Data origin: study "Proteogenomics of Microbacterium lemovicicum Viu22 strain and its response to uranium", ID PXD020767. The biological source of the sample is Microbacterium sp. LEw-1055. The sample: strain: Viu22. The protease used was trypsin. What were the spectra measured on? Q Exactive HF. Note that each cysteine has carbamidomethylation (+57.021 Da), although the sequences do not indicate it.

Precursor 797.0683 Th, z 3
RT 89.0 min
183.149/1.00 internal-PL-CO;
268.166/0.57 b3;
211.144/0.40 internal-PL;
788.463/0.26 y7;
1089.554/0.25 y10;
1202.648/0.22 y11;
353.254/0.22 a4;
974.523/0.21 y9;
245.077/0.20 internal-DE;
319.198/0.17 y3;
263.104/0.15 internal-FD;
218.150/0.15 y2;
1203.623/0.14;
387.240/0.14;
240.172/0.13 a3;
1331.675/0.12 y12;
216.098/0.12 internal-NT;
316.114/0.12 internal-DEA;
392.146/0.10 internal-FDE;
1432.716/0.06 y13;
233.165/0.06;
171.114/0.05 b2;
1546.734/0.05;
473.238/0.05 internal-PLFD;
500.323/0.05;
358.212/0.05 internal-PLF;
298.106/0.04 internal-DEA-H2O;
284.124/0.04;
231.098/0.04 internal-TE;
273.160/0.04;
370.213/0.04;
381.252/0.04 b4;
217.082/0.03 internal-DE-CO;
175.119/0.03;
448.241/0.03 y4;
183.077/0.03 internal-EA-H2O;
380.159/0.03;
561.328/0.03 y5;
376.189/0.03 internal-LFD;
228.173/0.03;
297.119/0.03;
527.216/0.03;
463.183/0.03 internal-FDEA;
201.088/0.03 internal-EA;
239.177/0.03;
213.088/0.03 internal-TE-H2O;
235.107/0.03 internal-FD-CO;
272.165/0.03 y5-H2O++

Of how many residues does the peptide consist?
Residues: 22.

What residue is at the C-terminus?
Residue: lysine (K).

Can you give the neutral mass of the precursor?
Evaluating 3 × (m/z − 1.00728) gives 2388.183 Da.

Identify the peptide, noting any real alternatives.
  LGPLFDEANTELDADARIETAK, probability 99%

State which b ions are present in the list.
b2, b3 and b4.